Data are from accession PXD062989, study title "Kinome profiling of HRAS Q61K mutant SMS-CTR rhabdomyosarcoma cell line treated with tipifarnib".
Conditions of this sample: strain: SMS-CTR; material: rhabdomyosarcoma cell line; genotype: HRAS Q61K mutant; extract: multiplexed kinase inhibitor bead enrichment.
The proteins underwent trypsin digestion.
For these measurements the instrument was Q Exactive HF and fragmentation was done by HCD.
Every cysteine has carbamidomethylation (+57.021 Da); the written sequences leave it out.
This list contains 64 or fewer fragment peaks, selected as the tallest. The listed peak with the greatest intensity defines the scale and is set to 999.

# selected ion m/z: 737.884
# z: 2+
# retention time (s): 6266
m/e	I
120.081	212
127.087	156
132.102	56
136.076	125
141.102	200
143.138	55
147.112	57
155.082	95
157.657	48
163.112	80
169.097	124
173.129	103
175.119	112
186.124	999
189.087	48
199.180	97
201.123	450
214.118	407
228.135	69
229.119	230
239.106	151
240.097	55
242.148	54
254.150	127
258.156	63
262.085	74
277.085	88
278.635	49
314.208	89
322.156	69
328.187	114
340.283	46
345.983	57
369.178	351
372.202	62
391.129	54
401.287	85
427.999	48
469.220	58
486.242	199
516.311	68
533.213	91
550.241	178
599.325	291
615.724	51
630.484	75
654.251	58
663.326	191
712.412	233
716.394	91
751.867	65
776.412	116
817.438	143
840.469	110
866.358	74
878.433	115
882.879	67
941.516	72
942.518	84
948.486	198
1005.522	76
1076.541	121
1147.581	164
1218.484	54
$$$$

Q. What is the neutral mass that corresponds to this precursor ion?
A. Neutral mass: 1473.753 Da; formula: (m/z − 1.00728) × 2.

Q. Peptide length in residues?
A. Number of residues: 13.

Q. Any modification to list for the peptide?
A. Negative.

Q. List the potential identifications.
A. DLVAQMTAEDLLR
Chance of being right: 99%

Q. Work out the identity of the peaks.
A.
175.119  y1
201.123  a2
229.119  b2
328.187  b3
401.287  y3
516.311  y4
716.394  y6
817.438  y7
948.486  y8
1076.541  y9
1147.581  y10

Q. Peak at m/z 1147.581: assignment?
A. You are looking at y10 at m/z 1147.581, which corresponds to the last 10 residues (AQMTAEDLLR), charge 1+.

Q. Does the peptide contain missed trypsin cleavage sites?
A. There are none.